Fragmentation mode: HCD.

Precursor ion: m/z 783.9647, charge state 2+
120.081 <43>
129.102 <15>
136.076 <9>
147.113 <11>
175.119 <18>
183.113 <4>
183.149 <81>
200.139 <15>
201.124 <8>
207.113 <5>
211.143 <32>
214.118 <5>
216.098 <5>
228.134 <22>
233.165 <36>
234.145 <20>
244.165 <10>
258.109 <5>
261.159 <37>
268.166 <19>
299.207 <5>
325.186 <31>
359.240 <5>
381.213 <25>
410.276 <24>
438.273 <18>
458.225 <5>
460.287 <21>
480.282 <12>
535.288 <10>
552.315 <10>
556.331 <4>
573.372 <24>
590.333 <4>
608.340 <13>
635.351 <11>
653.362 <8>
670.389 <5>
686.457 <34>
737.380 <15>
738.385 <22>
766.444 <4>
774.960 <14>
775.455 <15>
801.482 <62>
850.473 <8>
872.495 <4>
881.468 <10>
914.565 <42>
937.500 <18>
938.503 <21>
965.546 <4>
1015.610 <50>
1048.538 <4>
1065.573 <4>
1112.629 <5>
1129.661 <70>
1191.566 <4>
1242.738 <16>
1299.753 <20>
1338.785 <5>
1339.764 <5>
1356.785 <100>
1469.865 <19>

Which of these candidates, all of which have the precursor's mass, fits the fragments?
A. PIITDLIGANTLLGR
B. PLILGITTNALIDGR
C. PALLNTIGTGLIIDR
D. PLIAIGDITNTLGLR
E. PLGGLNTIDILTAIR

The answer is E, PLGGLNTIDILTAIR.

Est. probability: 0.99
Annotated peaks: y1 = 175.119; a2 = 183.149; int LN-CO = 200.139; b2 = 211.143; int NT = 216.098; int LN = 228.134; b3 = 268.166; b4 = 325.186; y3 = 359.240; a5 = 410.276; b5 = 438.273; y4 = 460.287; b6-NH3 = 535.288; b6 = 552.315; y10-H2O^2+ = 556.331; y5 = 573.372; b7-H2O = 635.351; b7 = 653.362; y13-NH3^2+ = 670.389; y6 = 686.457; b8 = 766.444; prec-H2O^2+ = 774.960; prec-NH3^2+ = 775.455; y7 = 801.482; b9 = 881.468; y8 = 914.565; y9 = 1015.610; y10-NH3 = 1112.629; y10 = 1129.661; y11 = 1242.738; y12 = 1299.753; y13-H2O = 1338.785; y13-NH3 = 1339.764; y13 = 1356.785; y14 = 1469.865